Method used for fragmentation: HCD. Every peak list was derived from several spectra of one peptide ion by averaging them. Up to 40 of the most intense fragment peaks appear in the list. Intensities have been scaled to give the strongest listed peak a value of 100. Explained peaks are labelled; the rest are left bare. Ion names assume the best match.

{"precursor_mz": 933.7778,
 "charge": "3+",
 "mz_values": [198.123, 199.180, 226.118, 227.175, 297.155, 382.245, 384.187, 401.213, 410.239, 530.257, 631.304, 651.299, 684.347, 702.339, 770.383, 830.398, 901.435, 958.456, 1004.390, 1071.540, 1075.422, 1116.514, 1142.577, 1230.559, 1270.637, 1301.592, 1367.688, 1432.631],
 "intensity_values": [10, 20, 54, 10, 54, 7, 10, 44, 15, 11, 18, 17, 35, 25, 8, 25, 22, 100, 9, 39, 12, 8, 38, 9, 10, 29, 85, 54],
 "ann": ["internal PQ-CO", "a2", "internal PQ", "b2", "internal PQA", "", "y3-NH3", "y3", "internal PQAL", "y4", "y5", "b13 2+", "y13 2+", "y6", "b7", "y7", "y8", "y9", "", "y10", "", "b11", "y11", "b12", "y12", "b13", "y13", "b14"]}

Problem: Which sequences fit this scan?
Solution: {"LLGSFN(+0.98)HGSMANAMPQALGAQATEPER": "probable, 90%", "LLGSFNHGSMAN(+0.98)AMPQALGAQATEPER": "unlikely, 10%"}
Too few site-determining ions to place the modification firmly.